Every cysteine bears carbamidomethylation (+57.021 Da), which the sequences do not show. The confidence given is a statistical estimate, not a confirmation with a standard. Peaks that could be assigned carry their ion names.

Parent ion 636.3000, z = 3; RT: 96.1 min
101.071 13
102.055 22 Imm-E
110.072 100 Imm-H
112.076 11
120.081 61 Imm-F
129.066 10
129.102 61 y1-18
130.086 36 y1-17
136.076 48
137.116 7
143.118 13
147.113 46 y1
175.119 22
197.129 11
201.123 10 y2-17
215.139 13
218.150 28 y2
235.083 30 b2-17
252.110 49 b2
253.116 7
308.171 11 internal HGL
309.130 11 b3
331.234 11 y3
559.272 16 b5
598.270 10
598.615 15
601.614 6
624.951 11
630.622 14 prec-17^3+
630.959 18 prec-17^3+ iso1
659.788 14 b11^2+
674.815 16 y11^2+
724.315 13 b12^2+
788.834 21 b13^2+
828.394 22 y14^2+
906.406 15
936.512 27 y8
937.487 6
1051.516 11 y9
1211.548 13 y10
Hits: {"NHGLHHCN(+0.98)SFLEELAK": "confident"}
Mods: deamidation on N8 | Chemical formula: C82H123N25O26S | Calculated monoisotopic mass: 1905.8792 Da | Error: -0.5 ppm | Backbone bonds with an ion: 11 of 15 | From protein: Nck-associated protein 1-like (NCKAP1L, P55160) | Protein's organism: Homo sapiens | Measured neutral mass: 1905.878 Da

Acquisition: Taxonomy: Homo sapiens. The sample: material: formalin-fixed paraffin-embedded tumor tissue; clinical group: diffuse large B-cell lymphoma; mixed: patient tumor and super-SILAC cell line standard; extract: tryptic peptides, strong anion exchange fractionation. Digest: trypsin. Acquired with HCD fragmentation.